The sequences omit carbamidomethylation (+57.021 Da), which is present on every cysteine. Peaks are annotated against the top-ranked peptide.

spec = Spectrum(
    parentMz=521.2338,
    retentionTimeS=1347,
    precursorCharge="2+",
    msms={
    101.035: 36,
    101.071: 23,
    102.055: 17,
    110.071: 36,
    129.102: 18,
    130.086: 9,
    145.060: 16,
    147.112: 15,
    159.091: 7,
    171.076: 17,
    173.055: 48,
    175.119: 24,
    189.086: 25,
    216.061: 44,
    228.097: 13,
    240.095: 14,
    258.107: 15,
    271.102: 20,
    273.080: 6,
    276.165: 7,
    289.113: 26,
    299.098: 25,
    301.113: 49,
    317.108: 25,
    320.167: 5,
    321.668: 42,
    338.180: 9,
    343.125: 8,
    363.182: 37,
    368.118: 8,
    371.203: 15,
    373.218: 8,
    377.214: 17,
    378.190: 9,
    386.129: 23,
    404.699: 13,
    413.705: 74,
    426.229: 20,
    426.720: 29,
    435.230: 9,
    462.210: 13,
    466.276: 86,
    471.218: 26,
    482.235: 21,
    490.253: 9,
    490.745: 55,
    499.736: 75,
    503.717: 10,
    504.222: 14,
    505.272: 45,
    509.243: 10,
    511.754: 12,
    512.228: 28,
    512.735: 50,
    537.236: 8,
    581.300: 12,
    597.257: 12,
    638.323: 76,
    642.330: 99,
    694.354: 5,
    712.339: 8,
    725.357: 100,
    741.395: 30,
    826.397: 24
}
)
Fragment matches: 147.11 [y1 +K] | 466.28 [y3 +YR] | 581.30 [y4 +D] | 638.32 [y5 +G] | 725.36 [y6 +S] | 363.18 [y6^2] | 826.40 [y7 +T] | 413.71 [y7^2] | 471.22 [y8^2 +D] | 101.04 [b1 +[Carbamyl]-G] | 216.06 [b2 +D] | 317.11 [b3 +T] | 129.10 [y1-H2O] | 130.09 [y1-NH3] | 404.70 [y7-H2O^2] | 462.21 [y8-H2O^2] | 299.10 [b3-H2O] | 386.13 [b4-H2O] | 289.11 [a3] | 512.23 [p-H2O^2] | 145.06 [int SG] | 171.08 [int TS-H2O] | 173.06 [int GD] | 189.09 [int TS]
Candidate sequences: {"[Carbamyl]-GDTSGDYRK": "very strong, 99%"}
Mods: carbamylation on the N-terminus
Chemical formula: C41H64N14O18
Precursor mass error: +0.7 ppm
Bonds covered: 7 of 8
Order taken from the database: Y7-R8

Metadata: Organism of origin: Homo sapiens. Recorded for this sample: material: primary fallopian tube epithelial cells. Peptides were fragmented with HCD.